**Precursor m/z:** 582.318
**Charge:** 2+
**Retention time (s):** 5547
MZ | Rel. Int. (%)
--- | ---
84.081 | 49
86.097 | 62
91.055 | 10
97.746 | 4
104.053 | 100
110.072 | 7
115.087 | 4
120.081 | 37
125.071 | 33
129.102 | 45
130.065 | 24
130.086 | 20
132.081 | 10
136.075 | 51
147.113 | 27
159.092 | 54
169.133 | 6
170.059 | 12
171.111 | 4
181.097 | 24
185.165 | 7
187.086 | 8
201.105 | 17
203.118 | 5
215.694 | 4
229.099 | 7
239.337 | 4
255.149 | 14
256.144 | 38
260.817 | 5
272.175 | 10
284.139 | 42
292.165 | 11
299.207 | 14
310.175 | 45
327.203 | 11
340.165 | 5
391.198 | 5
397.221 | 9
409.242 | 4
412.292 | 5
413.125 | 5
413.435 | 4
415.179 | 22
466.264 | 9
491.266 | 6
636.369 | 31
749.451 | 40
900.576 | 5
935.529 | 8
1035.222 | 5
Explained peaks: {"y1 +K": 147.113, "y2 +Y": 310.175, "y3 +V": 409.242, "y4 +G": 466.264, "y6 +GL": 636.369, "y7 +L": 749.451, "y8 +W": 935.529, "b2 +MP": 229.099, "b3 +W": 415.179, "y1-H2O": 129.102, "y1-NH3": 130.086, "y2-H2O": 292.165, "a2": 201.105, "internal LG": 171.111, "internal PW-CO": 256.144, "internal PW": 284.139, "internal GLGV": 327.203, "internal PWL": 397.221, "immonium K-NH3": 84.081, "immonium L/I": 86.097, "immonium M": 104.053, "immonium Y": 136.075, "immonium W": 159.092}
Best match: MPWLGLGVYK (99%)
Modified residues: none; Calculated mass: 1162.6209 Da; Protein's organism: Priestia megaterium; Neutral mass: 1162.621 Da; Residues whose order the peaks leave open: M1-P2, G5-L6

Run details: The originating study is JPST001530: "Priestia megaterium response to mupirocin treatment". Source organism: Priestia megaterium NBRC 15308 = ATCC 14581. Sample details: strain: NBRC 15308 (ATCC 14581). The proteins underwent trypsin digestion. The peptides were measured on Q Exactive.